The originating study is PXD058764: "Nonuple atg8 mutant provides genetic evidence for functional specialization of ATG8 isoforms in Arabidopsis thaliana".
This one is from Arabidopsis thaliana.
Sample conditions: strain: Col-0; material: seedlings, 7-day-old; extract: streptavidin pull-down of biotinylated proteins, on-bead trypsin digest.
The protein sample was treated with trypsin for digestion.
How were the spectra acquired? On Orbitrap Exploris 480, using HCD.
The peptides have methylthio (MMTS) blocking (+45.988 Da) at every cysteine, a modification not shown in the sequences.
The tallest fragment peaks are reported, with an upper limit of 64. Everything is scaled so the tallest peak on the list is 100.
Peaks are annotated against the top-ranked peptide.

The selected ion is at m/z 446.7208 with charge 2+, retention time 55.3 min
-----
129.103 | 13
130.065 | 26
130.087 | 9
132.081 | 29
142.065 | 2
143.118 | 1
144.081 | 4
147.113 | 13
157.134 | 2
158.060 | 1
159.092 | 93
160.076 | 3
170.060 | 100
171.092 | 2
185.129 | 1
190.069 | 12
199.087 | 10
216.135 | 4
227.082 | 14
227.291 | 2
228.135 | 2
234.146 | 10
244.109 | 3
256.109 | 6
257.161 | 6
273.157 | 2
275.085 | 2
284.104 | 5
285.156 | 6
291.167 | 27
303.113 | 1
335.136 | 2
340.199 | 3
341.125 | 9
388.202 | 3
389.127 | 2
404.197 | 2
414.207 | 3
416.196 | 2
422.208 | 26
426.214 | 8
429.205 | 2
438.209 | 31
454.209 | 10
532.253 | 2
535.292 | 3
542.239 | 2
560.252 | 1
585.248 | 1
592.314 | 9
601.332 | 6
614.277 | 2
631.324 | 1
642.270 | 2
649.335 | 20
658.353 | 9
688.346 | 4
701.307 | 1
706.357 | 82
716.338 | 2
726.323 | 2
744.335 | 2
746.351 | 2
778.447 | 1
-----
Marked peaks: 147.113 [y1], 234.146 [y2], 291.167 [y3], 422.208 [y4], 535.292 [y5], 592.314 [y6], 649.335 [y7], 706.357 [y8], 244.109 [b2], 129.103 [y1-H2O], 130.087 [y1-NH3], 216.135 [y2-H2O], 273.157 [y3-H2O], 404.197 [y4-H2O], 631.324 [y7-H2O], 688.346 [y8-H2O], 438.209 [p-NH3^2], 228.135 [int. GGI], 285.156 [int. GGGI], 159.092 [imm W]
Candidate: WGGGIMGSK
Conf.: near certain
Modified residues: none
Monoisotopic mass: 891.4273 Da
Precursor mass error: -0.3 ppm
Bond coverage: 8 of 8
Neutral mass: 891.427 Da
Stretches of unproven order: none